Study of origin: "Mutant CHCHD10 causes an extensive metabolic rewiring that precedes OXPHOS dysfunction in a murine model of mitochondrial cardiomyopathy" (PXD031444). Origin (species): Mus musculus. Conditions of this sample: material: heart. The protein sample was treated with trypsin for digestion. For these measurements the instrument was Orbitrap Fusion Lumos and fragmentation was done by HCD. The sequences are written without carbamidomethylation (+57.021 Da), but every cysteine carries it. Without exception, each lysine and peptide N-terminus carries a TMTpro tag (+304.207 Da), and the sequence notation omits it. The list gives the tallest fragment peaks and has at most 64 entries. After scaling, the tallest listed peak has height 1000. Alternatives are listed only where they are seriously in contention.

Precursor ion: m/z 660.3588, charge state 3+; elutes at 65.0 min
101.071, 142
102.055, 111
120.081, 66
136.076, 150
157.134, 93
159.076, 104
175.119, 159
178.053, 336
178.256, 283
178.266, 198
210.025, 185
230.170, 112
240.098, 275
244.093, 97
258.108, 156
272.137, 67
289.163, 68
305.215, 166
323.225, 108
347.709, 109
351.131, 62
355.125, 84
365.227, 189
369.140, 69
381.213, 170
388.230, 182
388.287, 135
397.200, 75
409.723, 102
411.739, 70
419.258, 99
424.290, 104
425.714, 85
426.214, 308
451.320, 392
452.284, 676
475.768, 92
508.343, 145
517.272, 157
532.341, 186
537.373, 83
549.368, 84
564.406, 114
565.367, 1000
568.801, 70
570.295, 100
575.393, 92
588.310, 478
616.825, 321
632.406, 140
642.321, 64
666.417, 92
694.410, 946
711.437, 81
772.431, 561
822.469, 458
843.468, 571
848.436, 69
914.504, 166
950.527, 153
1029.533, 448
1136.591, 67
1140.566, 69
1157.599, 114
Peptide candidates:
1. FLEQQN[Deamidated]AALAAEVNR, confident
Modified residues: deamidation on N6; Share of listed intensity explained: 61%; Backbone bonds with an ion: 13 of 14; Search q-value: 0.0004; Organism: Mus musculus; Neutral mass: 1978.055 Da; Order not shown by the fragments: L9-A10
Fragment assignments: 175.119 is y1 +R | 289.163 is y2 +N | 388.230 is y3 +V | 517.272 is y4 +E | 588.310 is y5 +A | 772.431 is y7 +LA | 843.468 is y8 +A | 914.504 is y9 +A | 1029.533 is y10 +N[Deamidated] | 1157.599 is y11 +Q | 452.284 is b1 +F | 565.367 is b2 +L | 694.410 is b3 +E | 822.469 is b4 +Q | 950.527 is b5 +Q | 1136.591 is b7 +N[Deamidated]A | 272.137 is y2-NH3 | 570.295 is y5-H2O | 642.321 is y6-NH3 | 1140.566 is y11-NH3 | 424.290 is a1 | 537.373 is a2 | 666.417 is a3 | 240.098 is int(EQ-H2O) | 244.093 is int(QN[Deamidated]) | 258.108 is int(EQ) | 101.071 is immonium Q | 102.055 is immonium E | 120.081 is immonium F | 305.215 is cleaved tag